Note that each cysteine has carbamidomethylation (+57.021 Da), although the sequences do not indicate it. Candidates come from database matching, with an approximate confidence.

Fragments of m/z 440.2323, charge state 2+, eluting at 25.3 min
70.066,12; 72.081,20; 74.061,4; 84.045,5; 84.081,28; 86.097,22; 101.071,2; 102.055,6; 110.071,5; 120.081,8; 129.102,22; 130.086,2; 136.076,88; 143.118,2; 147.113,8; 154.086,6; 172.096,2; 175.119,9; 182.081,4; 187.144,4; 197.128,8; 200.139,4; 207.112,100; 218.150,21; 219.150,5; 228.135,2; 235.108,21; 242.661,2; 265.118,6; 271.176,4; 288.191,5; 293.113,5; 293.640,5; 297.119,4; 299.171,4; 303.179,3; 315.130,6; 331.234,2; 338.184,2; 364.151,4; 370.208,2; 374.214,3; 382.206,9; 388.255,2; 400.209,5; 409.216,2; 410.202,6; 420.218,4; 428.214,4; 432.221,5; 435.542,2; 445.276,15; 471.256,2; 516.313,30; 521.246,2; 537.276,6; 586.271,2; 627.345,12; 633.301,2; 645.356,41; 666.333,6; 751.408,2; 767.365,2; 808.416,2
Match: AYEAGGIAK, 99%
Modifications: none | Chemical formula: C39H62N10O13 | Bond coverage: 8 of 8 | Protein match: Acetyl/propionyl-CoA carboxylase, carboxyltransferase subunit (RAM_40720, A0A9R0P5M5) | Protein positions: 386-394 | Species: Amycolatopsis mediterranei | Neutral mass: 878.450 Da | Order not shown by the fragments: none
Ion assignments:
- 84.045: imm. E-H2O
- 84.081: imm. K-NH3
- 86.097: imm. L/I
- 102.055: imm. E
- 129.102: y1-H2O
- 130.086: y1-NH3
- 136.076: imm. Y
- 147.113: y1
- 200.139: y2-H2O
- 207.112: a2
- 218.150: y2
- 228.135: internal-GGI
- 235.108: b2
- 265.118: internal-YE-CO
- 293.113: internal-YE
- 299.171: internal-AGGI
- 315.130: internal-EAGG
- 331.234: y3
- 364.151: b3
- 388.255: y4
- 445.276: y5
- 516.313: y6
- 627.345: y7-H2O
- 645.356: y7
- 808.416: y8

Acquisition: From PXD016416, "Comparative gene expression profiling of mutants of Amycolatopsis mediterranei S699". Sample origin: Amycolatopsis mediterranei S699. Experimental condition: material: cells. Proteolysis: trypsin. Source instrument: Q Exactive.